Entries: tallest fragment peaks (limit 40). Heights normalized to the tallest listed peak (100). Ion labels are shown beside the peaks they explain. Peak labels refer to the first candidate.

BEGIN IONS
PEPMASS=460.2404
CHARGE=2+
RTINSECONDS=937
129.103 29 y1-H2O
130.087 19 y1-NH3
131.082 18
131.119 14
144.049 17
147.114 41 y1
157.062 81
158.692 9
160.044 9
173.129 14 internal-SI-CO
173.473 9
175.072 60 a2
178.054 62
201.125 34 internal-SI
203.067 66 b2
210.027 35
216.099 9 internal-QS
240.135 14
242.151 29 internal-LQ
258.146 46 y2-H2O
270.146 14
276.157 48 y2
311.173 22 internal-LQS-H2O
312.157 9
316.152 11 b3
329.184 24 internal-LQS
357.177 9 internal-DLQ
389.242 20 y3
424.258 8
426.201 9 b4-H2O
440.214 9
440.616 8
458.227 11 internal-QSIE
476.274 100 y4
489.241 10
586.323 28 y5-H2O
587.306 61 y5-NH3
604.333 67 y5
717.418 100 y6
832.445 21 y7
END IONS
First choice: SDLQSIEK
Match probability: 0.99
Calculated monoisotopic mass: 918.4658 Da
Error: +0.5 ppm
Matched intensity: 73%
Backbone bonds with an ion: 7 of 7
Species: Kuenenia stuttgartiensis
Observed mass: 918.466 Da
Residues the ladder does not order: none

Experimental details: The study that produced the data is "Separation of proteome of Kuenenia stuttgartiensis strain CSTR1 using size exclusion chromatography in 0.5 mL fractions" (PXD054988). Taxonomy: Candidatus Kuenenia stuttgartensis. Conditions of this sample: run type: fraction series; strain: CSTR1; material: cell extract; extract: size exclusion fraction F18 (0.5 mL); fraction: F18. The digestion used trypsin. Acquired on Orbitrap Fusion with HCD.